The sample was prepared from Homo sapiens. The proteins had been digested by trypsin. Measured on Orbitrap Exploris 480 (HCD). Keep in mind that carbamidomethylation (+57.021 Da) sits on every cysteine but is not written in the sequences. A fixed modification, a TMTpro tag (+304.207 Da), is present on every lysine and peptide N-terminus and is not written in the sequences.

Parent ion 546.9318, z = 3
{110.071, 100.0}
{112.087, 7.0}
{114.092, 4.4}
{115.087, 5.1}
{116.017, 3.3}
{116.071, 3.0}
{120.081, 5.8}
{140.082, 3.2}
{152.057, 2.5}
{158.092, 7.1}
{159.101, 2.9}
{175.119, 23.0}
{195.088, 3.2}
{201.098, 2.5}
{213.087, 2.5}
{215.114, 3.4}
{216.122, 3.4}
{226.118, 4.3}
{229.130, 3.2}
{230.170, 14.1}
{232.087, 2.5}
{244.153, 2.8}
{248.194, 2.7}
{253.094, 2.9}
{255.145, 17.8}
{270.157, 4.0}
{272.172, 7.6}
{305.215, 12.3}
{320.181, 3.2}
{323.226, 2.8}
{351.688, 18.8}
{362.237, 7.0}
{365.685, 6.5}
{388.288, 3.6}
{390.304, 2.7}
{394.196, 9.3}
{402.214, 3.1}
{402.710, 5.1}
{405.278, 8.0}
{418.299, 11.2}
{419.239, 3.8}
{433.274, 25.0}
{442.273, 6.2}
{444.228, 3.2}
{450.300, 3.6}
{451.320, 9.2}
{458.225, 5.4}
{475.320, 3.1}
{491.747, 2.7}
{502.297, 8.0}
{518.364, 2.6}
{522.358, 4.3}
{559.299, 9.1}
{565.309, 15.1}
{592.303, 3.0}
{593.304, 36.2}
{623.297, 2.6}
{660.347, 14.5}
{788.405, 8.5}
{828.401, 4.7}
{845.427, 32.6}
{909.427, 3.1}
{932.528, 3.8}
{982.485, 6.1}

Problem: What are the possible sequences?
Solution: GACHGQTGM[Oxidation]FPR
ID confidence: 0.99

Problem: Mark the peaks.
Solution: 110.071 [immonium H], 112.087 [immonium R-17], 120.081 [immonium F], 158.092 [y1-17], 175.119 [y1], 195.088 [internal HG], 255.145 [y2-17], 272.172 [y2], 305.215 [cleaved tag], 362.237 [b1], 365.685 [b4^2], 394.196 [b5^2], 402.214 [y3-17], 405.278 [a2], 419.239 [y3], 433.274 [b2], 458.225 [b6^2], 559.299 [y5-64], 565.309 [a3], 593.304 [b3], 623.297 [y5], 660.347 [y6-64], 788.405 [y7-64], 845.427 [y8-64], 909.427 [y8], 982.485 [y9-64]

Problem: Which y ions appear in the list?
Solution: y1, y2, y3, y5 and y8.

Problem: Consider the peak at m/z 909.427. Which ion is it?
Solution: For m/z 909.427, the assignment is y8: the last 8 residues (GQTGMFPR), charge 1+.

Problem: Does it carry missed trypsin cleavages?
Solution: No, none.